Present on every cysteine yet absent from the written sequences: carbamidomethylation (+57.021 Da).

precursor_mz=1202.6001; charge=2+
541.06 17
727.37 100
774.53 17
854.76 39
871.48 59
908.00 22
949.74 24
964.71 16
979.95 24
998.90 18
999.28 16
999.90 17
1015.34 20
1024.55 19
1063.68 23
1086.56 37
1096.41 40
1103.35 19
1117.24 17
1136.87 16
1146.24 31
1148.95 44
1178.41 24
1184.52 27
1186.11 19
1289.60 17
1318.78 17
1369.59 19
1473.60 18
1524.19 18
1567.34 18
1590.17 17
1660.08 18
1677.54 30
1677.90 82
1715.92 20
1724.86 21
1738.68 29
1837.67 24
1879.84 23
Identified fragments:
* 727.37 = y7
* 871.48 = y9
* 999.28 = y11
* 1086.56 = y12
* 1096.41 = y22^2
* 1318.78 = b12
* 1677.90 = b17
* 1738.68 = y17
* 1837.67 = y18
Proposed sequence: VLPSGLVYCETVSGAGSPPGLESK
Estimated probability: 90%
Modifications: only the fixed ones; Calculated monoisotopic mass: 2403.1992 Da; Intensity explained: 37%; From protein: peptidylprolyl isomerase (AB1Y20_005190, A0AB34J3K9); Order not fixed by the main ion series: V1-L2, P3-L6, Y8-V12, G14-A15, G16-S17, P18-K24

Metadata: Source organism: Prymnesium parvum. Recorded for this sample: strain: 12B1; material: lyophilized cell pellet; extract: tryptic peptides (urea/SDS lysate). Protease: trypsin. MS instrument: Orbitrap Fusion | fragmentation: CID. Fragment tolerance: 0.5 m/z.